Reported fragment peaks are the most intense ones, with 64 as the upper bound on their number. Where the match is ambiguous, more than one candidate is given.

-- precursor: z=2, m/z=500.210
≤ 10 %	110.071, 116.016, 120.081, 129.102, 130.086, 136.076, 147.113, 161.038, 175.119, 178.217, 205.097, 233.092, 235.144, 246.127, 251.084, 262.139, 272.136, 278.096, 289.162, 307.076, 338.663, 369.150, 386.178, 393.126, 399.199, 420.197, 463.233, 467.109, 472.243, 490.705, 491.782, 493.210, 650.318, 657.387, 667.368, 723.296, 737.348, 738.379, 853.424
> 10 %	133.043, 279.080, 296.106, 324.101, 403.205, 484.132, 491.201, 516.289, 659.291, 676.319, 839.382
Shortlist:
- C(+57.02)YC(+57.02)LNNR 0.99
Mods: carbamidomethylation on C1 and carbamidomethylation on C3 | Molecular formula: C39H62N14O13S2 | Observed mass: 998.405 Da
Fragment assignments: 676.319 y5 | 296.106 a2 | 516.289 y4 | 403.205 y3 | 133.043 a1 | 839.382 y6 | 324.101 b2 | 491.201 precursor-H2O++ | 659.291 y5-NH3 | 484.132 b3 | 136.076 Imm-Y | 175.119 y1 | 289.162 y2 | 386.178 y3-NH3 | 338.663 y5++ | 420.197 y6++ | 272.136 y2-NH3

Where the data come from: Experimental condition: run type: standard; material: synthetic tryptic peptide pool. Setup: Orbitrap Fusion ETD, HCD. These are synthetic peptides, not a digest.